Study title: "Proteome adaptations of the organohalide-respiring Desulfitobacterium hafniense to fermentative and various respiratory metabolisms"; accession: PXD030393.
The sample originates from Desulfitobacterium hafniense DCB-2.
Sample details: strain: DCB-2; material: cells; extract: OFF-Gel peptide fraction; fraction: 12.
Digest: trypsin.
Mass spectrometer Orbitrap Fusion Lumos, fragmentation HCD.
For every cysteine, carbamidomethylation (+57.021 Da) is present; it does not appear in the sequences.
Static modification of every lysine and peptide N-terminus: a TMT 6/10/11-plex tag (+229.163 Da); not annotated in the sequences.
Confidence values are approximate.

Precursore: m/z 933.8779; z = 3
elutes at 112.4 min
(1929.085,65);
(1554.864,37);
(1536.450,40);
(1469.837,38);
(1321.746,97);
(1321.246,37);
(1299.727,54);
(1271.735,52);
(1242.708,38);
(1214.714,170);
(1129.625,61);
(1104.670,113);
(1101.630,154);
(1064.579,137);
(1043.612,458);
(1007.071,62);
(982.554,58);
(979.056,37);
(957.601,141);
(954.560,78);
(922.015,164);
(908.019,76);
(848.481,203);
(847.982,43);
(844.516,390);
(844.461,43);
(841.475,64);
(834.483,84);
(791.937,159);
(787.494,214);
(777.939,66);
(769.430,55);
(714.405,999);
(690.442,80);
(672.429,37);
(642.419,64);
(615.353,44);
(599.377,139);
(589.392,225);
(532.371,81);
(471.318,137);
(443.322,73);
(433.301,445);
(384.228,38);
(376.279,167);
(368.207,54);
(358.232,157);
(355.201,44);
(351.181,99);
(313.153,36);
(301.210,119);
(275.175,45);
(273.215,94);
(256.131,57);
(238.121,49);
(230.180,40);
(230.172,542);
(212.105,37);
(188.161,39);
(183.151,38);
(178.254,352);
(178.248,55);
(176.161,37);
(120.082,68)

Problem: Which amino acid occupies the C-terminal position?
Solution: Lysine (K)

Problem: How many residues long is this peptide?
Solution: A total of 23 residues.

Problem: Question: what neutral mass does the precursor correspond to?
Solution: Subtract 1.00728 from the m/z and multiply the result by 3: 2798.612 Da.

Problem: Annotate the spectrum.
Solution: y1 +K (376.28), y2 +G (433.30), y3 +V (532.37), y4 +G (589.39), y5 +T (690.44), y6 +P (787.49), y7 +G (844.52), y8 +L (957.60), y9 +F (1104.67), y18^2 (1043.61), b1 +A (301.21), b2 +G (358.23), b3 +L (471.32), b4 +Q (599.38), b5 +D (714.41), b13^2 (791.94), b14^2 +L (848.48), b15^2 +F (922.02), b17^2 +LG (1007.07), y5-18 (672.43), b8-17 (1064.58), a1 (273.22), a3 (443.32), PN internal (212.11), GPT-18 internal (238.12), GPT internal (256.13), GPTG internal (313.15), PLGS internal (355.20), PNR internal (368.21), PLGSFL internal (615.35), immonium F (120.08), intact tag (230.17)

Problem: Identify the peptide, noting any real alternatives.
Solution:
#1 AGLQDPNRPLGSFLFLGPTGVGK: 0.99

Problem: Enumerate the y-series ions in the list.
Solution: y1, y2, y3, y4, y5, y6, y7, y8, y9 and y18.

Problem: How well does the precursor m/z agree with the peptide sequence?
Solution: Since the calculated m/z is 933.8689, the error works out to +9.6 ppm.

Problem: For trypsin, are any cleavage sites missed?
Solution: Zero.

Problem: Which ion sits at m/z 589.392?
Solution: What appears at m/z 589.392 is y4, namely the last 4 residues (GVGK), charge 1+.